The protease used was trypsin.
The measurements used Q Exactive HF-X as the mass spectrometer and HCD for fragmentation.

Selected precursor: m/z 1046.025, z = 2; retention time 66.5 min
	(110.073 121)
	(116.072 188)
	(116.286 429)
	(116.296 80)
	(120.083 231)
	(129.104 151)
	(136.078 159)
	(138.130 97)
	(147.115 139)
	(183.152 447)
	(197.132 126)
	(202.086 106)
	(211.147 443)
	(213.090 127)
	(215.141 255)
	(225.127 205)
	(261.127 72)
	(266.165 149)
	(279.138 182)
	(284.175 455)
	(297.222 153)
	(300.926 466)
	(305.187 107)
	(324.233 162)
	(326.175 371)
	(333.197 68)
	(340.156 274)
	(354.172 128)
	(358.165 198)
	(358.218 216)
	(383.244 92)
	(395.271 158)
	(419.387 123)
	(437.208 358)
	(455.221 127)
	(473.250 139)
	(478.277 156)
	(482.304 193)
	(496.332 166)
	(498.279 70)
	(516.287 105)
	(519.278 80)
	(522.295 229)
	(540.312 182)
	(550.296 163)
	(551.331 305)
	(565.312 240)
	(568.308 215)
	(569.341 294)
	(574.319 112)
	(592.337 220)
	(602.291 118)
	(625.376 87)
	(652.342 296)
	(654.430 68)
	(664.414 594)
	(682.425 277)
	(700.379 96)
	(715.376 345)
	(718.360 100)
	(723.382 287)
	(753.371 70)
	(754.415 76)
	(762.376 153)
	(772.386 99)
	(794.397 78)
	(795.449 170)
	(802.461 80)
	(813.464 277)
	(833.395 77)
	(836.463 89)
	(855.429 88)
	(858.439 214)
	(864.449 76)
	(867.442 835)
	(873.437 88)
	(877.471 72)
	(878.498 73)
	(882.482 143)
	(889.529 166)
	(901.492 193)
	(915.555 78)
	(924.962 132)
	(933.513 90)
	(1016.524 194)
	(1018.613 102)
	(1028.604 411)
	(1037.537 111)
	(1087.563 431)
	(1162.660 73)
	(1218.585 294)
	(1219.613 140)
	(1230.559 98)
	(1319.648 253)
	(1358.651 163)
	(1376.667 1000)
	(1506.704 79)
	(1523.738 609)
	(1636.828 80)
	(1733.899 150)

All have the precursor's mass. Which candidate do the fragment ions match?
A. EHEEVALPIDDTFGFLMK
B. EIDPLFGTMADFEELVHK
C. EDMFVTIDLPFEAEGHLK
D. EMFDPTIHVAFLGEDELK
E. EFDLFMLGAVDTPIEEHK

It's B: EIDPLFGTMADFEELVHK.

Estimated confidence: 0.99
Assignments:
147.115  y1
284.175  y2
383.244  y3
496.332  y4
625.376  y5
754.415  y6
901.492  y7
1016.524  y8
1087.563  y9
1218.585  y10
1319.648  y11
1376.667  y12
1523.738  y13
762.376  y13^2
1636.828  y14
1733.899  y15
867.442  y15^2
924.962  y16^2
358.165  b3
455.221  b4
568.308  b5
715.376  b6
772.386  b7
873.437  b8
129.104  y1-H2O
266.165  y2-H2O
1358.651  y12-H2O
1506.704  y13-NH3
753.371  y13-H2O^2
858.439  y15-H2O^2
225.127  b2-H2O
340.156  b3-H2O
437.208  b4-H2O
550.296  b5-H2O
855.429  b8-H2O
215.141  a2
540.312  a5
183.152  int PL-CO
211.147  int PL
213.090  int DP
326.175  int IDP
358.218  int PLF
516.287  int PLFGT
110.073  H immonium
120.083  F immonium